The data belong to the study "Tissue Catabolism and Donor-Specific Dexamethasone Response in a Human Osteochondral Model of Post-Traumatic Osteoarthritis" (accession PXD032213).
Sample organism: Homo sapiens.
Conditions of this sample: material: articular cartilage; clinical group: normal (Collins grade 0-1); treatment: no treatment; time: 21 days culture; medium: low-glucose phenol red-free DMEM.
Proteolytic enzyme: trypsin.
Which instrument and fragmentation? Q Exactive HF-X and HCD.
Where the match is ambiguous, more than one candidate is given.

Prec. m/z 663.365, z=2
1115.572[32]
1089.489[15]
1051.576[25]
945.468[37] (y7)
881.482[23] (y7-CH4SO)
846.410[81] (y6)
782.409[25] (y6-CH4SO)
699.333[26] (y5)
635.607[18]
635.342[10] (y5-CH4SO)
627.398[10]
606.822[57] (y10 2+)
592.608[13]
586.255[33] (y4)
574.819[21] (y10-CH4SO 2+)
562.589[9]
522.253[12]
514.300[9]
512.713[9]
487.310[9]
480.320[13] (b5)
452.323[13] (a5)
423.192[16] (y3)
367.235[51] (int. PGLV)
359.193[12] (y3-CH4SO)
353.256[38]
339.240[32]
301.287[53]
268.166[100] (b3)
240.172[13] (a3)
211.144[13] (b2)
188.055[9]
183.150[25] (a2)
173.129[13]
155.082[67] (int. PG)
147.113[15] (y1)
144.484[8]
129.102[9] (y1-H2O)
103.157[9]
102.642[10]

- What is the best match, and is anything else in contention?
  * LPGLVFLYM(ox)EK (99%)